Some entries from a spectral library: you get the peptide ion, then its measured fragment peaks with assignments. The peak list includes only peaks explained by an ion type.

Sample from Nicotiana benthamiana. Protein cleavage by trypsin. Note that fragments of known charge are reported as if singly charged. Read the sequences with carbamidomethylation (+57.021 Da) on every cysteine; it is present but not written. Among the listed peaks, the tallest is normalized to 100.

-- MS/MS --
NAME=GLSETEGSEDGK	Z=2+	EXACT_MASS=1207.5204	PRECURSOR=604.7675
mz,Rel. Int.,annotation
102.0554,7,Imm-E
129.1023,13,y1-18
130.0863,4,y1-17
143.1179,100,a2
147.1128,9,y1
171.1128,42,b2
186.1237,4,y2-18
187.1076,3,y2-17
189.0869,15,SE-28 internal
199.0713,8,SE-18 internal
204.1342,20,y2
213.0869,5,ET-18 internal
217.0819,24,SE internal
231.0976,6,ET internal
240.1342,12,b3-18
258.1447,17,b3
300.1191,6,SET-18 internal
318.1292,6,SET internal
319.1612,15,y3
369.1764,9,b4-18
448.2036,6,y4
535.2365,8,y5
574.2463,3,y6-18
592.2571,53,y6
599.2675,3,b6-18
703.2901,7,y7-18
721.2997,33,y7
804.3368,6,y8-18
822.3478,77,y8
933.3793,9,y9-18
951.3902,19,y9
1020.4120,22,y10-18
1038.4222,61,y10
Assignment confidence: 99%

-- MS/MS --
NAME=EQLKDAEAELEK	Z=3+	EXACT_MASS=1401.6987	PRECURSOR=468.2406
mz,Rel. Int.,annotation
101.0714,10,Imm-Q
102.0554,74,a1
129.1024,100,y1-18
130.0864,23,y1-17
147.1128,46,y1
240.0980,33,b2-18
258.1450,25,y2-18
276.1554,22,y2
353.1820,9,b3-18
389.2392,34,y3
444.2090,12,KDAE internal
500.2720,15,y4-18
518.2826,29,y4
589.3197,71,y5
596.3040,45,b5-18
667.3420,33,b6-18
700.3519,14,y6-18
718.3623,12,y6
796.3844,11,b7-18
904.4264,27,y8
1032.5212,14,y9
Assignment confidence: 99%

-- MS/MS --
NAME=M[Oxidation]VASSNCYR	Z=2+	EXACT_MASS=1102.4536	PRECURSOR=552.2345
mz,Rel. Int.,annotation
112.0873,1,Imm-R-17
136.0758,6,Imm-Y
143.1180,7,VA-28 internal
158.0924,1,y1-17
159.0765,1,AS internal
171.1129,9,VA internal
175.1191,13,y1
183.1130,4,b2-64
219.1162,80,a2
247.1111,23,b2
254.1499,7,b3-64
300.1372,1,b3-18
318.1482,16,b3
338.1819,2,y2
498.2132,3,y3
612.2563,8,y4
699.2880,15,y5
786.3201,48,y6
839.3467,2,y7-18
840.3327,2,y7-17
857.3574,100,y7
956.4266,9,y8
Assignment confidence: 99%

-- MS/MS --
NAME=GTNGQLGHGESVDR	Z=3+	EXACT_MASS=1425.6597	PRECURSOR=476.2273
mz,Rel. Int.,annotation
101.0714,12,Imm-Q
110.0717,25,Imm-H
112.0873,8,Imm-R-17
131.0817,53,a2
141.0659,30,b2-18
158.0925,8,y1-17
159.0765,40,b2
172.0719,10,NG internal
175.1191,37,y1
186.0876,16,GQ internal
195.0878,13,GH internal
255.1087,8,b3-18
273.1195,5,b3
290.1459,5,y2
300.1301,21,NGQ internal
389.2141,6,y3
540.2662,5,y10-18^2
605.2890,12,y5
662.3111,75,y6
799.3698,59,y7
856.3913,100,y8
969.4753,68,y9
1080.5057,15,y10-17
1136.5372,8,y11-18
1154.5558,55,y11
1234.5468,14,b13-18
1251.5724,39,y12-17
1268.5988,57,y12
Assignment confidence: 99%

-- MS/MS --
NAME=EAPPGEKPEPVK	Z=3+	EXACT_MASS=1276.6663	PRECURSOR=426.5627
mz,Rel. Int.,annotation
102.0555,7,a1
129.1024,36,y1-18
130.0864,16,y1-17
147.1129,24,y1
155.0816,25,PG internal
169.1336,5,PV-28 internal
173.0922,15,a2
183.0765,11,b2-18
197.1286,4,PV internal
201.0871,4,b2
280.1286,8,b3-18
284.1250,6,PGE internal
343.2340,15,y3
412.2191,5,PGEK internal
509.2725,4,PPGEK internal
569.3297,17,y5
638.3150,6,PGEKPE internal
883.4886,19,y8
980.5415,100,y9
1077.5942,94,y10
Assignment confidence: 99%

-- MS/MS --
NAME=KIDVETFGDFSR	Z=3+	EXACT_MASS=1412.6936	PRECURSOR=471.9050
mz,Rel. Int.,annotation
102.0555,6,Imm-E
120.0811,100,Imm-F
158.0925,1,y1-17
175.1191,8,y1
177.1024,2,FG-28 internal
187.1078,6,DV-28 internal
205.0973,2,FG internal
214.1914,1,a2
215.1027,3,DV internal
229.1185,2,ID internal
235.1076,2,FS internal
245.1243,2,y2-17
262.1511,9,y2
284.1606,2,b5-18^2
320.1246,2,FGD internal
357.2133,2,b3
392.1932,2,y3-17
409.2196,30,y3
428.2868,3,a4
445.1928,2,DVET internal
456.2819,7,b4
524.2468,13,y4
557.3300,3,a5
563.2583,2,y5-18
581.2682,71,y5
585.3248,8,b5
658.3784,4,a6
668.3618,13,b6-18
686.3725,15,b6
728.3375,15,y6
811.3760,1,y7-18
829.3861,4,y7
Assignment confidence: 99%